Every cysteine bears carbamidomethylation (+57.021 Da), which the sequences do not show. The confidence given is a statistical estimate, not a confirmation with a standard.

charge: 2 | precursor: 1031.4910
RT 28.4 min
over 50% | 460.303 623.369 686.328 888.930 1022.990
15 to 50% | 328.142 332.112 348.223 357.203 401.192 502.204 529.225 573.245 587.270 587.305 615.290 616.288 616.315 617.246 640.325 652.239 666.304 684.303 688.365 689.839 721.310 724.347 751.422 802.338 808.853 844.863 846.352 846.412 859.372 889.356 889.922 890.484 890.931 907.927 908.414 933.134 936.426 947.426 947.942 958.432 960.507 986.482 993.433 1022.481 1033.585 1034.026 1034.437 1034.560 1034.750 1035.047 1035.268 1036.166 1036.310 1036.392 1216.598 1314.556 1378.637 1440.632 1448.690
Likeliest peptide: VADSELACEQAHQYLVTK (90%)
Modifications: only the fixed ones; Elemental formula: C88H140N24O31S; Calculated mass: 2060.9837 Da; Matched intensity: 31%; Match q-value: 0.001
Assignments: 460.30 is y4; 502.20 is b5; 615.29 is b6; 623.37 is y5; 686.33 is b7; 724.35 is y12(2+); 751.42 is y6; 846.35 is b8; 888.93 is y15(2+); 907.93 is b16(2+); 958.43 is b17(2+); 1022.48 is precursor-H2O(2+); 1022.99 is precursor-NH3(2+); 1216.60 is y10

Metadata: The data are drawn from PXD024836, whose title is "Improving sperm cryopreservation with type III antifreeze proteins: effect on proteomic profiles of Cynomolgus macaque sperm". Sample conditions: organism: Macaca fascicularis; material: sperm. Enzyme used for proteolysis: trypsin. Mass spectrometer: timsTOF Pro.